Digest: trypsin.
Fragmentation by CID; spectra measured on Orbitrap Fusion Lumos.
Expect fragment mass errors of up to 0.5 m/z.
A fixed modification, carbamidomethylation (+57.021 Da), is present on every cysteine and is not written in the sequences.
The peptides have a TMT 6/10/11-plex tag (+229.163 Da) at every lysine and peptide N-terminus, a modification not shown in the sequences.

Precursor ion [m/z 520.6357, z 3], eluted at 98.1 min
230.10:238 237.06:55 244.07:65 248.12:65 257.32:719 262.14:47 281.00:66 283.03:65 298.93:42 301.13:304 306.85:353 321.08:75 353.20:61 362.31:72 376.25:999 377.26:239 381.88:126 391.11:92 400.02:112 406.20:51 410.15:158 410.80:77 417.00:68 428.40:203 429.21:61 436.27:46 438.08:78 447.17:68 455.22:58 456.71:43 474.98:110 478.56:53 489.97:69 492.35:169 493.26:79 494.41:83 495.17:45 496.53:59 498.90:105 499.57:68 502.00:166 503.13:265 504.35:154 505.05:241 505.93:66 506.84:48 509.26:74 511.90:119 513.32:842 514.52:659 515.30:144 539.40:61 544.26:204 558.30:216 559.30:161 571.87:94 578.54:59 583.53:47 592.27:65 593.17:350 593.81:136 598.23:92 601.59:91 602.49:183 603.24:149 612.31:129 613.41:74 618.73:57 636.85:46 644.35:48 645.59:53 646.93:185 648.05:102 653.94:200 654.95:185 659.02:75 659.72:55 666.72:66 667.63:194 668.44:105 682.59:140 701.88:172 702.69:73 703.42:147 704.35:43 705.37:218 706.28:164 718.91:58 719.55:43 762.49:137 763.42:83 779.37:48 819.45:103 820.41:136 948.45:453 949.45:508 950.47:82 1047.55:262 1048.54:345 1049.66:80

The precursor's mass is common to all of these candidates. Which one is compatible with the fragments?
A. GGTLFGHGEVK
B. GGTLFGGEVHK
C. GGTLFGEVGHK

Candidate B, GGTLFGGEVHK. b and y ions matched: 10 for A, 15 for B and 11 for C.

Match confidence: 0.99
Peak identities:
y2++ 257.32
y3++ 306.85
b5++ 353.20
y1 376.25
y1 M+1 377.26
b6++ 381.88
y5++ 400.02
b7++ 410.15
y6++ 428.40
b8++ 474.98
y7++ 502.00
y2 513.32
b4 or y8++ 558.30
b10++ 593.17
y3 612.31
b5 705.37
b6 762.49
b6 M+1 763.42
b7 819.45
b8 948.45
b9 1047.55